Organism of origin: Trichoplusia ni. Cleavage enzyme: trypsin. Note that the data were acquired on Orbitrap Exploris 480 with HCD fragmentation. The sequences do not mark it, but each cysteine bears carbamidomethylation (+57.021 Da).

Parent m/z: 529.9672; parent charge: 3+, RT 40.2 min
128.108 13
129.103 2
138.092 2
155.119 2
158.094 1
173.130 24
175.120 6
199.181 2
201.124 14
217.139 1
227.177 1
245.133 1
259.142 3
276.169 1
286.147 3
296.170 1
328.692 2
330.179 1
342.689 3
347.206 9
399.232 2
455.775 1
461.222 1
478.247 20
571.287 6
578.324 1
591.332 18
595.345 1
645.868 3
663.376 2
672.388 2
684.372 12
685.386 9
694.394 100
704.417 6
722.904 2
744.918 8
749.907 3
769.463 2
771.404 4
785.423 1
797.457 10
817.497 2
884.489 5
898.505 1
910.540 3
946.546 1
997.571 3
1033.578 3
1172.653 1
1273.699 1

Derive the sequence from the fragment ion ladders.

The 3+ precursor at m/z 529.9672 corresponds to a neutral mass of 1586.880 Da.

y series, C-terminal end first, starting from the mass of water plus a proton (19.018):
y1 175.120: +156.102 = R
y2 276.169: +101.049 = T
y3 347.206: +71.037 = A
y4 478.247: +131.041 = M
y5 591.332: +113.085 = L/I
y6 704.417: +113.085 = L/I
y7 817.497: +113.080 = L/I
y8 946.546: +129.049 = E
y9 1033.578: +87.032 = S
What remains between the final y ion and the whole peptide (MH+)? 554.31 = a gap that this step does not resolve

Beginning at a proton (1.007), read the b ions from the N-terminus:
b2 201.124: +200.117 = a gap (could be L/I + S, or T + V, in either order)
b ion 771.404: +570.280 = a gap that this step does not resolve
b ion 884.489: +113.085 = L/I
b ion 997.571: +113.082 = L/I

The complement of y 1033.578 lies 354.19 from b 201.124: a gap that this step does not resolve

Partial sequence: <gap 200.117><gap 354.19>SELLLMATR. I and L are not distinguished.

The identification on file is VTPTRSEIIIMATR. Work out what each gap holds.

VT weighs 200.116, for the gap of 200.117.
PTR weighs 354.202, for the gap of 354.19.
Total: 1586.881 Da calculated, 1586.880 Da from the precursor.

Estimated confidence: 0.99
Fragment annotation: y1-NH3 158.094, a2 173.130, y1 175.120, internal II-CO 199.181, b2 201.124, internal IM-CO 217.139, internal II 227.177, internal IM 245.133, y2-NH3 259.142, y2 276.169, y5^2+ 296.170, y3-NH3 330.179, y3 347.206, y4-NH3 461.222, y4 478.247, internal PTRSE 571.287, y5 591.332, y10^2+ 595.345, y11^2+ 645.868, internal PTRSEI 684.372, y12-H2O^2+ 685.386, y12^2+ 694.394, y6 704.417, y13^2+ 744.918, b7 771.404, y7 817.497, b8 884.489, y8 946.546, b9 997.571, y9 1033.578, y10-NH3 1172.653, y11-NH3 1273.699